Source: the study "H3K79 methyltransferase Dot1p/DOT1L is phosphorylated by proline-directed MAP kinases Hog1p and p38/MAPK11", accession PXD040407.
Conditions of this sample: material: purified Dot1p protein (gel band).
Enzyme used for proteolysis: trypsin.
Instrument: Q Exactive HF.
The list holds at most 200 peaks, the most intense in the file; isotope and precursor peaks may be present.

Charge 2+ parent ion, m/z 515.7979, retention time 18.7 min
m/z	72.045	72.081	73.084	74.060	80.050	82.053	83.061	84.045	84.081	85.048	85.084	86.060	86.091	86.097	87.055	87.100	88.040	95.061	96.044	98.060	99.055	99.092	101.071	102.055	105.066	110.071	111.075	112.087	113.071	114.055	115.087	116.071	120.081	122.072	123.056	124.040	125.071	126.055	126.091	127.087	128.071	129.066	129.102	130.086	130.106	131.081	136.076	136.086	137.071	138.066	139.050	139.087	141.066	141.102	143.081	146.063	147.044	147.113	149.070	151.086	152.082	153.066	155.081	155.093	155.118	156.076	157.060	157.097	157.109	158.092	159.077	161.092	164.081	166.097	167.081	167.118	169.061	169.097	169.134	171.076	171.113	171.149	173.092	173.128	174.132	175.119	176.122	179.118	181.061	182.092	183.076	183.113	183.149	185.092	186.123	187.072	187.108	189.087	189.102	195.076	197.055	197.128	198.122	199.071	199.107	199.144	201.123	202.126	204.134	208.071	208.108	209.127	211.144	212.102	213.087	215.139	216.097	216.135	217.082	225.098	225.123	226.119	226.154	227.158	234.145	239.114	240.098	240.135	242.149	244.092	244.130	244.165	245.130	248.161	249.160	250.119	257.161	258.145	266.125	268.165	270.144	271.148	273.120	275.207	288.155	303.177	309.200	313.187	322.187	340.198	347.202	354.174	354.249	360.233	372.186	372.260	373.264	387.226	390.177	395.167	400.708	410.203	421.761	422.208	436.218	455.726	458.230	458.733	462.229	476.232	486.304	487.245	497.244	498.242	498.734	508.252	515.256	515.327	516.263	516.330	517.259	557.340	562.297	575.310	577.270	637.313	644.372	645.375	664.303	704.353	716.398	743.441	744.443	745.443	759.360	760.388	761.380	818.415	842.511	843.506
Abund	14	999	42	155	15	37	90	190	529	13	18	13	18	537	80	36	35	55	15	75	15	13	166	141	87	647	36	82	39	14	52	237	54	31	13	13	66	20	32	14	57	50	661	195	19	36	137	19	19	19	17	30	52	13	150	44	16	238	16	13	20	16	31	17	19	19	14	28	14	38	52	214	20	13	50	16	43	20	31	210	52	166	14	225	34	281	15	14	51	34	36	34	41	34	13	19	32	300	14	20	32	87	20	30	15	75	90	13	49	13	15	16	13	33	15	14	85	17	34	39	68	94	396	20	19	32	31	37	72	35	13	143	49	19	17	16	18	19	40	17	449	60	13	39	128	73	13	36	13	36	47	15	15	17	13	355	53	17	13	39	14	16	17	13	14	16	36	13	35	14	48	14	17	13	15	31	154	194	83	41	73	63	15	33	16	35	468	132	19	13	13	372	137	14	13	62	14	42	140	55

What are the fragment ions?
72.081: immonium V; 129.102: y1-H2O; 84.081: immonium K-NH3; 644.372: y6; 270.144: b3-H2O; 743.441: y7; 372.260: y3; 189.087: b2; 147.113: y1; 161.092: a2; 171.076: b2-H2O; 130.086: y1-NH3; 74.060: immonium T; 842.511: y8; 744.443: y7 13C; 645.375: y6 13C; 288.155: b3; 87.055: immonium N; 557.340: y5; 271.148: b3-H2O 13C; 373.264: y3 13C; 486.304: y4; 73.084: immonium V 13C; 275.207: y2; 240.135: internal VSA-H2O; 340.198: internal NPK; 130.106: y1-H2O 13C; 258.145: internal VSA; 85.084: immonium K-NH3 13C; 387.226: b4; 421.761: y8++; 354.249: y3-H2O; 745.443: y7 13C2; 273.120: internal SAN; 372.186: internal VSAN

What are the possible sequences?
STVVSANPKK (confidence 0.99)

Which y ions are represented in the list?
y1, y2, y3, y4, y5, y6, y7 and y8.

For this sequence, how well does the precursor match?
By calculation the m/z is 515.7982, which means an error of -0.6 ppm.

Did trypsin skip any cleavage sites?
The missed-cleavage count is 1, with no cut after K9.